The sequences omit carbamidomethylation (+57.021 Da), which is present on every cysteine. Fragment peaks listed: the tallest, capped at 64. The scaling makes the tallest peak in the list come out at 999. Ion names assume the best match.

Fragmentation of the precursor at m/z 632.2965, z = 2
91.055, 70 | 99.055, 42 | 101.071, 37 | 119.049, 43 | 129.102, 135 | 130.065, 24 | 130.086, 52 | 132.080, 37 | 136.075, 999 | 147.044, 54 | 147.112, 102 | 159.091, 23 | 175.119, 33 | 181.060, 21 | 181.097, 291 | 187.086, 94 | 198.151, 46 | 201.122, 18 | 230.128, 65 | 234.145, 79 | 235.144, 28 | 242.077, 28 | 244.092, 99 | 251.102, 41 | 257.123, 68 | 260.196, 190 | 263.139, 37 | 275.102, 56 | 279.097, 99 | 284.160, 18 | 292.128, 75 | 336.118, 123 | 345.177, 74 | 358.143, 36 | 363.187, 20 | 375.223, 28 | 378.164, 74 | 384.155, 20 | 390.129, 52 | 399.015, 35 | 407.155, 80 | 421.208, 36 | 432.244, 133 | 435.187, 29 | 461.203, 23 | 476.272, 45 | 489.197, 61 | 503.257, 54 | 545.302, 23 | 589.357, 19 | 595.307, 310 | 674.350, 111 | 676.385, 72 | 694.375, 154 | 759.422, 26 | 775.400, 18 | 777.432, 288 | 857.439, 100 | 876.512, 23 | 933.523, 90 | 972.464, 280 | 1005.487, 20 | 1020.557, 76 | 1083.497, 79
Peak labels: y1 +K (147.112) | y2 +L (260.196) | y3 +D (375.223) | y4 +G (432.244) | y5 +Y (595.307) | y6 +V (694.375) | y7 +Y (857.439) | y8 +D (972.464) | b2 +YQ (292.128) | b3 +D (407.155) | y1-18 (129.102) | y1-17 (130.086) | y9-17 (1083.497) | b2-17 (275.102) | b3-17 (390.129) | YV-28 internal (235.144) | DY-28 internal (251.102) | YV internal (263.139) | DY internal (279.097) | YGD internal (336.118) | DYV internal (378.164) | VYGD internal (435.187) | imm(Q) (101.071) | imm(Y) (136.075)
Best candidate: YQDYVYGDLK
Estimated confidence: secure
Molecular formula: C59H82N12O19; Theoretical neutral mass: 1262.5819 Da; Mass error: -2.7 ppm; Cleavages seen: 8 of 9; Protein: Rna-binding ras-gap sh3 binding protein related (A0A3Q0KDZ3); Organism: Schistosoma mansoni; Observed mass: 1262.578 Da; Order taken from the database: Y1-Q2
Probable co-eluting peptide: AGDSGVTSLIESK, charge 2, m/z 632.32; its peaks: y2 (234.145) | b3 (244.092) | y3 (363.187) | y4 (476.272) | y5 (589.357) | y6 (676.385) | y7 (777.432) | y9 (933.523) | y10 (1020.557)

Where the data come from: This sample is of Schistosoma mansoni origin. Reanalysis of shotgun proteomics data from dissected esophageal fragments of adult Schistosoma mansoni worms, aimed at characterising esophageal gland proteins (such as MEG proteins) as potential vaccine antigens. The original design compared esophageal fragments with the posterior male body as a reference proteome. Experimental condition: material: esophageal fragment of adult worm; time: adult, 45 days after mouse infection. enzyme=trypsin. MS used: Q Exactive HF.